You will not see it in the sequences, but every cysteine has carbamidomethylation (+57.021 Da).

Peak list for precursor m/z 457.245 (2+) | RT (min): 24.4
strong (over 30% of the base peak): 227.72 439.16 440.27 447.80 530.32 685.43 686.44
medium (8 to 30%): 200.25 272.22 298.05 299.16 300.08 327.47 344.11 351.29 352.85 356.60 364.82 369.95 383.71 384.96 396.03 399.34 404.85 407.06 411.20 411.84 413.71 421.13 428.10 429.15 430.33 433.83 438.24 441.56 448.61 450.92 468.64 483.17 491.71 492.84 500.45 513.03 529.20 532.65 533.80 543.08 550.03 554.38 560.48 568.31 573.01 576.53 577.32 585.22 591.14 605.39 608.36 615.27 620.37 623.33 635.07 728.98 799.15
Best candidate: NIAYSAFK (95%)
Molecular formula: C43H64N10O12 | Matched intensity: 16% | From protein: Rhodanese-related sulfurtransferase (C8U37_10719, A0A2T5ILE6) | Position in protein: 71-78 | Organism: Trichococcus patagoniensis | Neutral mass: 912.475 Da | Order not fixed by the main ion series: N1-I2, Y4-A6, F7-K8
Peak annotations: y5 at 615.27; y6 at 686.44; b3 at 299.16; b6 at 620.37; a2 at 200.25; prec-H2O^2 at 447.80

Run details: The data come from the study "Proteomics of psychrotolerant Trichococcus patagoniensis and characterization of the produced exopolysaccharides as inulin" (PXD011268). The biological material was derived from Trichococcus patagoniensis. Recorded for this sample: strain: DSM 18806T; material: cells; treatment: growth at 30 °C; extract: French press lysate, in-gel tryptic digest; fraction: gel slice d. Protease used: trypsin. Peptides were fragmented with CID and the spectra were recorded on LTQ Orbitrap. Fragments were measured at unit resolution, so match them within 0.5 m/z.